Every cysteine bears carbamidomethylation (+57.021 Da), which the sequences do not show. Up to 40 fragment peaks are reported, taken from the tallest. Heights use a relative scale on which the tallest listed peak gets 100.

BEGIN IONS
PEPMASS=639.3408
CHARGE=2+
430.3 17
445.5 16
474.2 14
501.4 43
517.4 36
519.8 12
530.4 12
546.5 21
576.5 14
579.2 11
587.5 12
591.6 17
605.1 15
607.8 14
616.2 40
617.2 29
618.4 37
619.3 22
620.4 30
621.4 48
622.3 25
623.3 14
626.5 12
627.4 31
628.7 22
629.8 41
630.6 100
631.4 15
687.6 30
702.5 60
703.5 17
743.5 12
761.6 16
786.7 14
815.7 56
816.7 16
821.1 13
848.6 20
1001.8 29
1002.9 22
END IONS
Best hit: FTATAVAVSPDAK
Confidence in the match: fairly confident
Formula: C57H92N14O19
Theoretical neutral mass: 1276.6663 Da
Backbone bonds with an ion: 5 of 12
Residues whose order the peaks leave open: F1-A5, P10-K13
Explained peaks: 630.6 = p-18(2+), 616.2 = y6, 517.4 = y5, 687.6 = y7, 848.6 = b9, 591.6 = b6, 430.3 = y4, 761.6 = b8, 786.7 = y8, 743.5 = b8-18

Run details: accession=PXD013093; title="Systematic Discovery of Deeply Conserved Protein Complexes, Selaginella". Biological source: Selaginella moellendorffii. The sample: run type: fraction series; material: green tissue; extract: native protein extract, size exclusion chromatography; fraction: SEC fraction 30. Protease used: trypsin. Instrument used: Orbitrap Fusion Lumos. The fragment scans are low resolution (about ±0.5 m/z).